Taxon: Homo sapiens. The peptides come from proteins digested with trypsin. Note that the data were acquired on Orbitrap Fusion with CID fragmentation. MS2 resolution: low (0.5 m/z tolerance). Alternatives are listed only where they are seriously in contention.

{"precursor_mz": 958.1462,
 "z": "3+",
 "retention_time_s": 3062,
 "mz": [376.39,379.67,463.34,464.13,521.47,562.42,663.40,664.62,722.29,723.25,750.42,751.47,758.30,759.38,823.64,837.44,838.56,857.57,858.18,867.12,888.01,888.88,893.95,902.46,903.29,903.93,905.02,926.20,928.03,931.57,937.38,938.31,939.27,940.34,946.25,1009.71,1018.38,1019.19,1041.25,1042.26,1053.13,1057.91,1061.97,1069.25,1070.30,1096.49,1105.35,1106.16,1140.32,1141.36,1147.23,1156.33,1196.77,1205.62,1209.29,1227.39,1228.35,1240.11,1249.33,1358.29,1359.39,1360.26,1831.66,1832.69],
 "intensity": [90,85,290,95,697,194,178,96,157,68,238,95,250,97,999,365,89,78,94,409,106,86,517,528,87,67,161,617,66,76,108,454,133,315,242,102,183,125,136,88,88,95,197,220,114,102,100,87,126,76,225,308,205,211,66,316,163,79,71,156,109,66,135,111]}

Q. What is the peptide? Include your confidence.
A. (+229.16)-TGVRDPADVSSESDSAMTSSTVSK(+229.16) [99%]

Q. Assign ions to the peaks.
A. 379.67 b(5)^2; 463.34 y(2); 521.47 b(8)^2; 562.42 y(3); 663.40 y(4); 722.29 b(12)^2; 750.42 y(5); 751.47 y(5) iso1; 758.30 b(5); 759.38 b(5) iso1; 823.64 y(14)^2 or b(14)^2; 837.44 y(6); 838.56 y(6) iso1; 867.12 y(15)^2 or b(15)^2; 902.46 b(16)^2; 926.20 b(7); 938.31 y(7); 939.27 y(7) iso1; 1018.38 b(18)^2; 1041.25 b(8); 1042.26 b(8) iso1; 1053.13 b(19)-H2O^2; 1057.91 y(19)^2; 1061.97 b(19)^2; 1069.25 y(8); 1070.30 y(8) iso1; 1096.49 b(20)-H2O^2; 1105.35 b(20)^2; 1140.32 y(9) or b(9); 1156.33 b(21)^2; 1205.62 b(22)^2; 1227.39 y(10) or b(10); 1240.11 b(23)-H2O^2; 1249.33 b(23)^2; 1831.66 y(16); 1832.69 y(16) iso1

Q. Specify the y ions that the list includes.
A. y2, y3, y4, y5, y6, y7, y8, y16 and y19.

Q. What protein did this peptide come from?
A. Beclin 1-associated autophagy-related key regulator (ATG14, Q6ZNE5), residues 213 to 236.

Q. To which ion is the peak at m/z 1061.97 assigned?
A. m/z 1061.97 is due to b(19)^2, that is, the first 19 residues (TGVRDPADVSSESDSAMTS), charge 2+.

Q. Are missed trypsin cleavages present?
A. 1 altogether: after R4.